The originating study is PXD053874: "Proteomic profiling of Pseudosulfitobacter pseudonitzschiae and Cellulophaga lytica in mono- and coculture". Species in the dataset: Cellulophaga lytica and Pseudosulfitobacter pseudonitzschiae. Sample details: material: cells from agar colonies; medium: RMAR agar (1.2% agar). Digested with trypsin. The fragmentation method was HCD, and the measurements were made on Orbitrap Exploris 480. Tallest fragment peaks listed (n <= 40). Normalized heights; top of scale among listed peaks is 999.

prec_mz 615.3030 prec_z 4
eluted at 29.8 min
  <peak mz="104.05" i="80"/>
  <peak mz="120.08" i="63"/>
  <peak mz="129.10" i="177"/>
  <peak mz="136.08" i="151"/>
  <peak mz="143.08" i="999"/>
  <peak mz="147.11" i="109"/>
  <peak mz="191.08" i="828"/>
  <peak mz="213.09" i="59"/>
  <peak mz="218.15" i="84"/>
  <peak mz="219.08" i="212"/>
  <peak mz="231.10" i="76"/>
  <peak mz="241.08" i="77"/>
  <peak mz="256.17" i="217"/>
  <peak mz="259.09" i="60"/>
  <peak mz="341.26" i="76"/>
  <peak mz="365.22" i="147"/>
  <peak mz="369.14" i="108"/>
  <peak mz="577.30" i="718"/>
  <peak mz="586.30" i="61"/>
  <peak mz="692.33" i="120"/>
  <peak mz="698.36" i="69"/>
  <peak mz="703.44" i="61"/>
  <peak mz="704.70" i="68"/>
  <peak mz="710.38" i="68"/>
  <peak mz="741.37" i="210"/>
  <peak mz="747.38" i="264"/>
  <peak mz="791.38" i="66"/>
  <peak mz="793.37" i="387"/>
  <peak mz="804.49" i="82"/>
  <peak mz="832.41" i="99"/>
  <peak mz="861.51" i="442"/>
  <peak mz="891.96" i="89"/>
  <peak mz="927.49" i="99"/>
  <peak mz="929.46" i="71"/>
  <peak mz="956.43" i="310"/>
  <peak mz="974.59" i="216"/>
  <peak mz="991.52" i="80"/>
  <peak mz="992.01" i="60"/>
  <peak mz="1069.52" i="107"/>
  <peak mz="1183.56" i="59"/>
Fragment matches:
ion	m/z
imm. M	104.05
imm. F	120.08
y_1-H2O	129.10
imm. Y	136.08
y_1	147.11
a_2	191.08
int. DP	213.09
y_2	218.15
b_2	219.08
int. EE-CO	231.10
int. EE-H2O	241.08
int. EE	259.09
y_3	365.22
y_5	577.30
y_6	692.33
y_19^3	747.38
y_7	793.37
y_15^2	891.96
y_16^2	927.49
y_8	956.43
y_17^2	991.52
y_9	1069.52
y_10	1183.56
Candidate: SMEEQATKIEKNLYTDPDFAK
Probability correct: 0.99
Could also be: none in contention
Molecular formula: C107H168N26O38S | Mass error: +3.9 ppm | Intensity explained: 59% | Cleavages seen: 13 of 20
Probable second peptide in the scan: VGVLGTTGTILAK, charge 2, m/z 615.38; its peaks: b_3 256.17, y_7 703.44, y_8 804.49, y_9 861.51, y_10 974.59